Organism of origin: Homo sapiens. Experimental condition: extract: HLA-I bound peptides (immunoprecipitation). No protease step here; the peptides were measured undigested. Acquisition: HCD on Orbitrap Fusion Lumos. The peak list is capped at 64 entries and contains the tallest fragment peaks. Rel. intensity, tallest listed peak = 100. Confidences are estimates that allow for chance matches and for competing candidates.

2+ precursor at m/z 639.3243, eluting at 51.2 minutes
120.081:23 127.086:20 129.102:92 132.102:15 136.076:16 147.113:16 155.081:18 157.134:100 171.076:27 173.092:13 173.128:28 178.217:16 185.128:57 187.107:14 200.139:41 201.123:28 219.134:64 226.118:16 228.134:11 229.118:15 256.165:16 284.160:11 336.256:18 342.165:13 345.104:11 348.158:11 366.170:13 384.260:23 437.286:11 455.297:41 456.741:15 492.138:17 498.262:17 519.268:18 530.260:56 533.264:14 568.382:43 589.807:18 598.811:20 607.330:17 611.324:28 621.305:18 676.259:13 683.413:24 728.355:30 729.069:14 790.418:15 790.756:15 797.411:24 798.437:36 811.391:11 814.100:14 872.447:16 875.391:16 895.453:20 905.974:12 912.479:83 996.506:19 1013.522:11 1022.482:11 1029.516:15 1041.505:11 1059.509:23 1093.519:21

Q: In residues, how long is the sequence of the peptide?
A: It contains 12 residues.

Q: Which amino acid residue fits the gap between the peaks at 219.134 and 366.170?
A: The gap amounts to 147.036; the matching residue is methionine (M) with oxidation at residue mass 147.035.

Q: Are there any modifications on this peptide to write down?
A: Yes, oxidation on M10.

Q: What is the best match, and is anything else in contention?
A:
1. AIAKAIDDNM(ox)SL, firm

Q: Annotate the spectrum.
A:
132.10 → y1
157.13 → a2
185.13 → b2
200.14 → int. AK
201.12 → y2-H2O
219.13 → y2
229.12 → int. ID
256.17 → b3
345.10 → int. DDN
348.16 → y3-H2O
366.17 → y3
384.26 → b4
437.29 → b5-H2O
455.30 → b5
456.74 → b9^2+
492.14 → int. DDNM(ox)
530.26 → b10^2+
568.38 → b6
683.41 → b7
798.44 → b8
895.45 → b9-NH3
912.48 → b9
1022.48 → y9
1029.52 → y10-CH4SO
1041.51 → b10-H2O
1059.51 → b10
1093.52 → y10